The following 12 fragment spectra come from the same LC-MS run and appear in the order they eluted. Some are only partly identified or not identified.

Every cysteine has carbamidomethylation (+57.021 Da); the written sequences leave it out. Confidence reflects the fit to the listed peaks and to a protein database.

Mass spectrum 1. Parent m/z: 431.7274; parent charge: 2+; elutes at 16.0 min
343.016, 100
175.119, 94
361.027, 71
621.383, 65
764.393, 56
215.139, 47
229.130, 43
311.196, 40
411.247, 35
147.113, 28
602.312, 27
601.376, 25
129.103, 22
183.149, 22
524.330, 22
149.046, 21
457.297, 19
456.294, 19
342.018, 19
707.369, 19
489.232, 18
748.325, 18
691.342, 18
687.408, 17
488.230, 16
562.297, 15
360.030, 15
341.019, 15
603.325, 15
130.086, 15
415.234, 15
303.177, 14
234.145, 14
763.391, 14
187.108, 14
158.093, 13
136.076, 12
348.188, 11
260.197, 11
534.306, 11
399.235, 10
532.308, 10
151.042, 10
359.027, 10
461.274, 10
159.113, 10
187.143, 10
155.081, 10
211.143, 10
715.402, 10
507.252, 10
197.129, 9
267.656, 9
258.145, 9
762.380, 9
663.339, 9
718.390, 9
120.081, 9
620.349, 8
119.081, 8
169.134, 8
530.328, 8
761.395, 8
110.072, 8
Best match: TCAELIR
Probability: 0.65
Runners-up: TCAEILR, 0.10
Fragment matches, assuming the first: y1 (175.119), y4 (530.328), y5 (601.376), y6 (761.395), y1-NH3 (158.093)

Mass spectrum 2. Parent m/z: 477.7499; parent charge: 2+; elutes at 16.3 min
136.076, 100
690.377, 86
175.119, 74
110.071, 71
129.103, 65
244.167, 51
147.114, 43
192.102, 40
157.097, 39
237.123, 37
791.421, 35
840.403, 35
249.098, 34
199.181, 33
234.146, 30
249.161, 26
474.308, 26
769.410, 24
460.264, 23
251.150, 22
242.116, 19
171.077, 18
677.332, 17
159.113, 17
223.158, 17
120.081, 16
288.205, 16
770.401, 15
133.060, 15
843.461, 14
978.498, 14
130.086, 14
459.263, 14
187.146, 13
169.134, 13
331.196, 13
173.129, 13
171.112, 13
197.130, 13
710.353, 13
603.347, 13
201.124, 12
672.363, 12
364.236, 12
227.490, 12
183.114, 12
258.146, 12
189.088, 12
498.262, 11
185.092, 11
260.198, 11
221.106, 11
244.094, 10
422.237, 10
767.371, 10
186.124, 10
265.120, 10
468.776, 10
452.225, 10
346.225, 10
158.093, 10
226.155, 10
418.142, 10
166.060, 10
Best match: YTSESVLR
Probability: 0.99
Runners-up: n/a
Precursor mass error: +3.6 ppm
Explained intensity: 29%
Protein's organism: Bos taurus
Fragment matches: y1 (175.119), y2 (288.205), y4 (474.308), y5 (603.347), y6 (690.377), y7 (791.421), b2 (265.120), y1-NH3 (158.093), y6-H2O (672.363), a2 (237.123), imm. Y (136.076)

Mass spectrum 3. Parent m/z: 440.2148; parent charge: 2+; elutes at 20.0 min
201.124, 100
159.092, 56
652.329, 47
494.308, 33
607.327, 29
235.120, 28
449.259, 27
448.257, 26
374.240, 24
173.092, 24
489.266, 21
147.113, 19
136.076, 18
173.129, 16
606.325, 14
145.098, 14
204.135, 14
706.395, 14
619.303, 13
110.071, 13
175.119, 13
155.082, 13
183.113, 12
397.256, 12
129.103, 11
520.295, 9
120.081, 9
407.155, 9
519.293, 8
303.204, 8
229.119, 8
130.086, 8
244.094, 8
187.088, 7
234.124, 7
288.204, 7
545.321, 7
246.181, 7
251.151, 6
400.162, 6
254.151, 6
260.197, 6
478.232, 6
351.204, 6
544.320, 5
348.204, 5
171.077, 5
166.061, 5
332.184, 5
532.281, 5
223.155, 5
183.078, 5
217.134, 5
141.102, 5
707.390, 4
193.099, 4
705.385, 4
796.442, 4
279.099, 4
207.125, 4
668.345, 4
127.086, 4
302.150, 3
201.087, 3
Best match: LM(ox)SDNGVK
Probability: 0.80
Runners-up: n/a
Fragment matches: y1 (147.113), y2 (246.181), y3 (303.204), y5 (532.281), y6 (619.303), y1-H2O (129.103), y1-NH3 (130.086)

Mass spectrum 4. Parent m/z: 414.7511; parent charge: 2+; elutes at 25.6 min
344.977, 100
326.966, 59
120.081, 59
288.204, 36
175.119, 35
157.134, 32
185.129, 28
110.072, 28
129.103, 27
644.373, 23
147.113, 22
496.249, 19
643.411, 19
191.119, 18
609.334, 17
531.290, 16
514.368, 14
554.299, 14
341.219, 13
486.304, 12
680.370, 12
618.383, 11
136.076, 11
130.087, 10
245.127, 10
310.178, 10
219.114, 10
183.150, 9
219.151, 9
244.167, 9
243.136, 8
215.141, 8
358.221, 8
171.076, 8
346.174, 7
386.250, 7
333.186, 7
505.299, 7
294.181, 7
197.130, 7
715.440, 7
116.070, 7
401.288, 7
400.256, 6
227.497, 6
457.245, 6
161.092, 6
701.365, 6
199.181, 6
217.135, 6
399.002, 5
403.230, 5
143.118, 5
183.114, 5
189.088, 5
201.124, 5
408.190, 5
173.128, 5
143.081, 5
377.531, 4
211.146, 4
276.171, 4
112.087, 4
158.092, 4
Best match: ALIQDIR
Probability: 0.40
Runners-up: ALLQDLR, 0.40
Fragment matches, assuming the first: y1 (175.119), y2 (288.204), y3 (403.230), y4 (531.290), y5 (644.373), b2 (185.129), y1-NH3 (158.092), a2 (157.134), imm. R-NH3 (112.087)

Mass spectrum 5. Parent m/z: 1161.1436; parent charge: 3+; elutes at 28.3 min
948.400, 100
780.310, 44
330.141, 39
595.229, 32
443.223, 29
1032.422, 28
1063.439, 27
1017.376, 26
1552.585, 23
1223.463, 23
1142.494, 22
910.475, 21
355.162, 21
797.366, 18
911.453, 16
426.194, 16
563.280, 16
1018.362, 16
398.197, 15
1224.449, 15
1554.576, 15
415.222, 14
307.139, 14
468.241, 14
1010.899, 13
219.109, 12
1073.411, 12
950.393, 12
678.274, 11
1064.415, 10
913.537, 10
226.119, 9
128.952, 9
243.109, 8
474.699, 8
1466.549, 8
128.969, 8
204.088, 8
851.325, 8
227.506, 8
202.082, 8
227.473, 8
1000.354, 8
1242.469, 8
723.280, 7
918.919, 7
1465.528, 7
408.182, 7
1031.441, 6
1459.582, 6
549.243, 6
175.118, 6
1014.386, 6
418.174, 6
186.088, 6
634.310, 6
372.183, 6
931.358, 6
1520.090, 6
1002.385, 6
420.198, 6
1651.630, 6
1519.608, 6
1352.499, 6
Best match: no confident match

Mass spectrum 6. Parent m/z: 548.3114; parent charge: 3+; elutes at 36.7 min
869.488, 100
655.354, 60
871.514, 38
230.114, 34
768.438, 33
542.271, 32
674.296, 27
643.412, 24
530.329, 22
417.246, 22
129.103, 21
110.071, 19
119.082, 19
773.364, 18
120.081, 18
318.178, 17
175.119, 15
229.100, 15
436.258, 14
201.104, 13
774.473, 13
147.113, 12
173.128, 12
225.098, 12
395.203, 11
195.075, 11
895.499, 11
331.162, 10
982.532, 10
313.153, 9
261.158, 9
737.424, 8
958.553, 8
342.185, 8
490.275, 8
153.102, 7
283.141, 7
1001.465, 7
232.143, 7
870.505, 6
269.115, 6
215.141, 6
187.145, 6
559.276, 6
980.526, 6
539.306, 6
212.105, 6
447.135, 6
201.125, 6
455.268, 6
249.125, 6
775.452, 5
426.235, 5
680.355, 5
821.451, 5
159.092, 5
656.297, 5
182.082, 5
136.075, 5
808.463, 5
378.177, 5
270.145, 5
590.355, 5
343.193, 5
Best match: no reliable match

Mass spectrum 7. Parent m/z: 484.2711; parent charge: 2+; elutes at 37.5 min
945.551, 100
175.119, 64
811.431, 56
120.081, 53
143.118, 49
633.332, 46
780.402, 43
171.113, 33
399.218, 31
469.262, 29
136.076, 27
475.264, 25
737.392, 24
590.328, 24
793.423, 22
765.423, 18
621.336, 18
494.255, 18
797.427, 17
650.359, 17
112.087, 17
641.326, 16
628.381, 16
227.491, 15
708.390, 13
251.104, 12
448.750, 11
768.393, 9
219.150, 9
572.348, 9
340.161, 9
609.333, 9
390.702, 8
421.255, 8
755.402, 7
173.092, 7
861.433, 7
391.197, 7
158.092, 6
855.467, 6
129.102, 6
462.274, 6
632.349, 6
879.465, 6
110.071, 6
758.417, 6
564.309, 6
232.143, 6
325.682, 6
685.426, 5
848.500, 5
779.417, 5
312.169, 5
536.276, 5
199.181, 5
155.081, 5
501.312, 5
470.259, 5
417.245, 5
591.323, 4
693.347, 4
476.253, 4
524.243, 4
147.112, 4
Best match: unknown

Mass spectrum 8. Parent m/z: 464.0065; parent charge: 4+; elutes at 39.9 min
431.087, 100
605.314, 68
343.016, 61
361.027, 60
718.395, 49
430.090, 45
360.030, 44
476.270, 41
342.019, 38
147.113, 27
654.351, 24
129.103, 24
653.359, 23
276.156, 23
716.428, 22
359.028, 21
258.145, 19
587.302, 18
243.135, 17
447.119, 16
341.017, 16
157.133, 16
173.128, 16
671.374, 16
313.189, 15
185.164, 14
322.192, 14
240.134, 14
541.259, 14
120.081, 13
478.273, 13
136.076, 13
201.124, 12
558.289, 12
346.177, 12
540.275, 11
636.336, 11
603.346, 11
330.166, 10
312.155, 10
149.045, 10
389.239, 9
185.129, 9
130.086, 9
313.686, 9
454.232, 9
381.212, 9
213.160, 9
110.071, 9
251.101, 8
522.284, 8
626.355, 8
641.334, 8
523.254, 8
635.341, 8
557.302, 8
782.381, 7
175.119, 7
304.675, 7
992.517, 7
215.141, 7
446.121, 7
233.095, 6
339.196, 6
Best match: no confident match

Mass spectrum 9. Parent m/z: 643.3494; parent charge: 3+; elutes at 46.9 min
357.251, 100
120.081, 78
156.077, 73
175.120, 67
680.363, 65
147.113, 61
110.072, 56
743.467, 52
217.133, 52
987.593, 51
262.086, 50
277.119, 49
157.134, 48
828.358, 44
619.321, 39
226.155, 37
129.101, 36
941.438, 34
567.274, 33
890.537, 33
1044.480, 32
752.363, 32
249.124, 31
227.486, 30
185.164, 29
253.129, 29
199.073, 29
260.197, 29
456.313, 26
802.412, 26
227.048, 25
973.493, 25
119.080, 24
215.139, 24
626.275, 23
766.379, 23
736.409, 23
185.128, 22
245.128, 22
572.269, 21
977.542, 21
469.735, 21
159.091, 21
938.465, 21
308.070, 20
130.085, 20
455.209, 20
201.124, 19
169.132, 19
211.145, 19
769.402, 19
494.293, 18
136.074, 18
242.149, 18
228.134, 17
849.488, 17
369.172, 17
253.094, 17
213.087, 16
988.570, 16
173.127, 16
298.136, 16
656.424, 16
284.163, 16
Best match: TCPKPDELPFSTVVPLK
Probability: 0.99
Runners-up: n/a
Precursor mass error: +7.2 ppm
Explained intensity: 34%
Protein's organism: Bos taurus
Fragment matches: y1 (147.113), y2 (260.197), y3 (357.251), y4 (456.313), y7 (743.467), y8 (890.537), y9 (987.593), y9²⁺ (494.293), b2 (262.086), b7 (828.358), b8 (941.438), y1-NH3 (130.085), internal-PKPDE (567.274), internal-PKPDEL (680.363), imm. F (120.081)

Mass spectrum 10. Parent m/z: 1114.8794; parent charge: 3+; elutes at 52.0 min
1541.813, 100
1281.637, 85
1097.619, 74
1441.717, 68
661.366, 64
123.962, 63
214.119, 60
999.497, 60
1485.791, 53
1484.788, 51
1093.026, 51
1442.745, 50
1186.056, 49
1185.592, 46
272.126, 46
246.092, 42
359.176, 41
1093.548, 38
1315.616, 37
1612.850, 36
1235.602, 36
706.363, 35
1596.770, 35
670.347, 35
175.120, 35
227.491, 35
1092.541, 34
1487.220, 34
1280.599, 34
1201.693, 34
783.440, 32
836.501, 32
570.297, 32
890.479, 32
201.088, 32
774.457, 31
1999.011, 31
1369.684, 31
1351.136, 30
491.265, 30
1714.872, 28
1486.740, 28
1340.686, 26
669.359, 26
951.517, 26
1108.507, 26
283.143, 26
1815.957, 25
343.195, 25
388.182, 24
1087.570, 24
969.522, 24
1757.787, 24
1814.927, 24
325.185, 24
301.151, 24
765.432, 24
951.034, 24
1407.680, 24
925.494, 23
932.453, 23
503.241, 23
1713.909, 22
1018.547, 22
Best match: EAAVSALAALCSEYHAQEPGEAEAAAQEELVK
Probability: 0.60
Runners-up: n/a
Fragment matches: y10 (1087.570), y14 (1441.717), y24²⁺ (1315.616), y25²⁺ (1351.136), y26²⁺ (1407.680), b2 (201.088), b3 (272.126)

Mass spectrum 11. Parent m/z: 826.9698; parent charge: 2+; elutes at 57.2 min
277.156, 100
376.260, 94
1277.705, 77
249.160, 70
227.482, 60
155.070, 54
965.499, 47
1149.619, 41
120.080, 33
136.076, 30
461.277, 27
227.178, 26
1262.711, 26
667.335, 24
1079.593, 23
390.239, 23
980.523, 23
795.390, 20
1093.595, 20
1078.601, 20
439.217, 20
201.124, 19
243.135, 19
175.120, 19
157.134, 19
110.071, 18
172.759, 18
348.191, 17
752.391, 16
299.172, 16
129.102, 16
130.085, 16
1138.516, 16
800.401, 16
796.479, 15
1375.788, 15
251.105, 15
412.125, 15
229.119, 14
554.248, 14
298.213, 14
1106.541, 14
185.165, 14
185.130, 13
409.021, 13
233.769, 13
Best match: unassigned

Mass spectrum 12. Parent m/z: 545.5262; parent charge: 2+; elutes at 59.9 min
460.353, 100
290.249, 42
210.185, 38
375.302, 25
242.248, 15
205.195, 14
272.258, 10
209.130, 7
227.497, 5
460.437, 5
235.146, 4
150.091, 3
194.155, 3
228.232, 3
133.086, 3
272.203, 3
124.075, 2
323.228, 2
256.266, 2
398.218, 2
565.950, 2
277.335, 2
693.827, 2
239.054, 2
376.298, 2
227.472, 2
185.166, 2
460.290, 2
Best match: no peptide assigned

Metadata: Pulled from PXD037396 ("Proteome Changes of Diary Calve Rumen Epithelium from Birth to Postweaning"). organism=Bos taurus. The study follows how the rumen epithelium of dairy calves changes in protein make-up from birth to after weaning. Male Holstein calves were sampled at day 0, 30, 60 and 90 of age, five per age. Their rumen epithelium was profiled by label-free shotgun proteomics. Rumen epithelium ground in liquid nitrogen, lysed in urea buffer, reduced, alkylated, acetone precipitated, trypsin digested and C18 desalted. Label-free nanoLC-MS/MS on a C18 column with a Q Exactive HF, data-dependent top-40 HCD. Conditions of this sample: strain: Holstein; material: rumen epithelium. For digestion, trypsin was used. The measurements used Q Exactive HF as the mass spectrometer and HCD for fragmentation.